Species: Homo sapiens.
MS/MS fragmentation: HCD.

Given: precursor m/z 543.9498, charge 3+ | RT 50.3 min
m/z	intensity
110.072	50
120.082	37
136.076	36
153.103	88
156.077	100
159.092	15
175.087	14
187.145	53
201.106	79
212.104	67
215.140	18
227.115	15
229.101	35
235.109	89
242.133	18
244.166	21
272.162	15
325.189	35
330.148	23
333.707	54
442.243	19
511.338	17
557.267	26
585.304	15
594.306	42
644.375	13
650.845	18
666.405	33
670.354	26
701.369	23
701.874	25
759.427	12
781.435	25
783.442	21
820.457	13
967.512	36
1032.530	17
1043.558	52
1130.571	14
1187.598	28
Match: PMTLGYWDIRGLAH (confident)
Modifications: none
Formula: C75H112N20O19S
Precursor error: +8.7 ppm
Share of listed intensity explained: 57%
Order not shown by the fragments: P1-M2, I9-L12
Marked peaks:
110.072	50	Imm-H
120.082	37	?
136.076	36	Imm-Y
153.103	88	?
156.077	100	y1
159.092	15	Imm-W
175.087	14	?
187.145	53	int. TL-CO
201.106	79	a2
212.104	67	?
215.140	18	int. TL
227.115	15	y2
229.101	35	b2
235.109	89	?
242.133	18	?
244.166	21	?
272.162	15	int. TLG
325.189	35	?
330.148	23	b3
333.707	54	y6 2+
442.243	19	int. DIRG
511.338	17	?
557.267	26	?
585.304	15	?
594.306	42	y10 2+
644.375	13	?
650.845	18	y11 2+
666.405	33	y6
670.354	26	?
701.369	23	y12 2+
701.874	25	y12 2+ isotope
759.427	12	?
781.435	25	y7
783.442	21	?
820.457	13	?
967.512	36	y8
1032.530	17	?
1043.558	52	?
1130.571	14	y9
1187.598	28	y10